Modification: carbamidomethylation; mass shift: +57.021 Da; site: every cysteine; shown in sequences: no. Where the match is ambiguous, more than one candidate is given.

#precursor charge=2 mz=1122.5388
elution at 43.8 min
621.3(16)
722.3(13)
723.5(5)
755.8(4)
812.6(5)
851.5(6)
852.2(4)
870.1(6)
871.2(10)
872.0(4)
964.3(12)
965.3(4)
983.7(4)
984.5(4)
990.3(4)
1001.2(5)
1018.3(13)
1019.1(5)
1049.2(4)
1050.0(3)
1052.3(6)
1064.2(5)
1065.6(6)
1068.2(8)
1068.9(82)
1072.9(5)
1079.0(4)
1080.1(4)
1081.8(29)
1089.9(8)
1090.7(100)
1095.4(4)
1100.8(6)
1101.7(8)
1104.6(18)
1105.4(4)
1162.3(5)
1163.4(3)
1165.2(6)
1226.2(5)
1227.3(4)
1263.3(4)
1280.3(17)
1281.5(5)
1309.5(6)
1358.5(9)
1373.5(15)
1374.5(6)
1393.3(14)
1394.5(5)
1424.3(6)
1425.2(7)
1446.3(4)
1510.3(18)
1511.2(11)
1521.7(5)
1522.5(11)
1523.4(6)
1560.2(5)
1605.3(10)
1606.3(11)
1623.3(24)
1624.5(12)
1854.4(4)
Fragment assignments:
- y5+, 621.3
- y6+, 722.3
- y7+, 851.5
- y8+, 964.3
- y11+, 1373.5
- y12+, 1510.3
- y12++, 755.8
- b7+, 871.2
- b8+, 1018.3
- b9+, 1165.2
- b10+, 1280.3
- b11+, 1393.3
- b12+, 1522.5
- b8-NH3+, 1001.2
- b10-NH3+, 1263.3
- a8+, 990.3
- b13+ or y13+, 1623.3
- y6+ M+1, 723.5
- b7+ M+1, 872.0
- y8+ M+1, 965.3
- y11+ M+1, 1374.5
- y12+ M+1, 1511.2
- b12+ M+1, 1523.4
Candidate sequences:
* NYLDDLHFM[Oxidation]DIETPYLTK, 99%
Molecular formula: C102H150N22O33S
Calculated mass: 2243.0456 Da
From protein: Aspartate--tRNA ligase (aspS, A0A2T5IKC0)
Species: Trichococcus patagoniensis
Precursor neutral mass: 2243.063 Da

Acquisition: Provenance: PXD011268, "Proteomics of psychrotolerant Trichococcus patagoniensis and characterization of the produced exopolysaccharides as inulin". The biological material was derived from Trichococcus patagoniensis. Conditions of this sample: strain: DSM 18806T; material: cells; treatment: growth at 0 °C; extract: French press lysate, in-gel tryptic digest; fraction: gel slice b. Protease for the digest: trypsin. MS2 spectra: CID, acquired on LTQ Orbitrap. Expect fragment mass errors of up to 0.5 m/z.